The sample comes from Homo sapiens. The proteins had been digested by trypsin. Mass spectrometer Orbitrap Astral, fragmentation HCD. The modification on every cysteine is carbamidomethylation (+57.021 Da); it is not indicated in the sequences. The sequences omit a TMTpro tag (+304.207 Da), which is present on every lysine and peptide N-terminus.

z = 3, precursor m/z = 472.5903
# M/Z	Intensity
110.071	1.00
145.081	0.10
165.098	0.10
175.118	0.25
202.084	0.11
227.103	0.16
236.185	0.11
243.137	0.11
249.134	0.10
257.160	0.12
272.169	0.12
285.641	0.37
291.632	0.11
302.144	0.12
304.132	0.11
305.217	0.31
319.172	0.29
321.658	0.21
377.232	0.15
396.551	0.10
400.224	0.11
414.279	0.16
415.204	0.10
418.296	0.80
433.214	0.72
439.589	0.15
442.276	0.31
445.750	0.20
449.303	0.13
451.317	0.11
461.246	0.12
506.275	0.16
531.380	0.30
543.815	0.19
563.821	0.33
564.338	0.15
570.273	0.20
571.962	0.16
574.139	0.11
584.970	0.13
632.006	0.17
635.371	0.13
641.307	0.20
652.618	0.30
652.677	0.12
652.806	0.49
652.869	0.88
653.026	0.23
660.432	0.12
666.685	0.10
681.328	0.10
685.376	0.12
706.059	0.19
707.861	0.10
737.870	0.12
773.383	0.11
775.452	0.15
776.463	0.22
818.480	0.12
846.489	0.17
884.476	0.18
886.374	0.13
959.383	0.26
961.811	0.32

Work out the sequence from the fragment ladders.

From precursor m/z 472.5903 and charge 3+, the neutral mass comes to 1414.749 Da.

We read the y series from the C-terminus, starting from water plus a proton (19.018):
y1 175.118: +156.100 = R
y3 319.172: +144.054 = a gap, perhaps G + S
y4 433.214: +114.042 = N
y5 570.273: +137.059 = H
y6 641.307: +71.034 = A
MH+ minus the last y ion: 774.45 = residues not identified by this step

Here is the b series, read from the N-terminus and starting from a proton (1.007):
b1 418.296: +417.289 = L/I with the terminal +304.21
b2 531.380: +113.084 = L/I
b3 660.432: +129.052 = E
b4 775.452: +115.020 = D
b5 846.489: +71.037 = A

Sequence with mass gaps: LLEDAHN[gap 144.054]R. I and L are not distinguished.

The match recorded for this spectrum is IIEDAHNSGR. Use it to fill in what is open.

- SG: calculated 144.053, observed 144.054
The whole peptide comes to 1414.749 Da, against 1414.749 measured.

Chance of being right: 99%
Fragment assignments: y1 +R 175.12, y3 +SG 319.17, y4 +N 433.21, y5 +H 570.27, y5++ 285.64, y6 +A 641.31, b1 +I 418.30, b2 +I 531.38, b3 +E 660.43, b4 +D 775.45, b5 +A 846.49, y3-NH3 302.14, y4-H2O 415.20, Imm-H 110.07